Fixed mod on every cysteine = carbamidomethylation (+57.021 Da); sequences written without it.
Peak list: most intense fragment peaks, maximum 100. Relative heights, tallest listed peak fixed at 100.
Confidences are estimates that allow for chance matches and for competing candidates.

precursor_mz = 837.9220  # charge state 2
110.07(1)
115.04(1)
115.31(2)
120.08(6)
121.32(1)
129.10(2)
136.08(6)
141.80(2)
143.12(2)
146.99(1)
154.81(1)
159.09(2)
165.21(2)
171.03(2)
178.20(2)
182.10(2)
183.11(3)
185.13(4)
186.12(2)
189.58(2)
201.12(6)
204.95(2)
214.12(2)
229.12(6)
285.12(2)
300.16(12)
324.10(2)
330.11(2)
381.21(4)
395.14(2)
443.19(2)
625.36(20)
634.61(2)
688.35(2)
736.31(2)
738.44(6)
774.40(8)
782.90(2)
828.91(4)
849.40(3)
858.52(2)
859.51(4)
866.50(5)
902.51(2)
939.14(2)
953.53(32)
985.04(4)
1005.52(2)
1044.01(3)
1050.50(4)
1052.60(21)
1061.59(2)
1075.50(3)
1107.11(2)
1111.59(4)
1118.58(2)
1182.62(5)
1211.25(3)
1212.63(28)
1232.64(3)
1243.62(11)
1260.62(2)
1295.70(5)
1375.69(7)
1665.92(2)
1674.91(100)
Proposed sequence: DLAYCVSQLPLTER[+10.0083]
Posterior probability: 0.99
Formula: C66[13C]6H117N15[15N]4O24S | Precursor error: -1.7 ppm | Explained intensity: 41% | Bond coverage: 9 of 13 | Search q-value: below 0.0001 | Protein match: Condensin complex subunit 1 (NCAPD2, Q15021) | Residues: 1225-1238 | Organism: Homo sapiens | Observed mass: 1673.829 Da | Order not shown by the fragments: D1-L2, P10-E13
Matched peaks:
imm. Y	136.08
y1	185.13
a2	201.12
b2	229.12
b3	300.16
YC internal	324.10
AYC internal	395.14
y5	625.36
y11++	688.35
y6	738.44
y7	866.50
y8	953.53
b9	1050.50
y9	1052.60
y10	1212.63
y11	1375.69

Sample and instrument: The sample comes from Homo sapiens. Sample conditions: strain: Jurkat T cells with heavy-labelled Raji B cells; material: PD-1-OST affinity-purified complexes from cell lysate; extract: Strep-Tactin affinity purification. Cleavage enzyme: trypsin. The mass spectrometer used for acquisition was Orbitrap Fusion Lumos. Where isotope peaks gave a fragment's charge, it was converted to its singly charged m/z.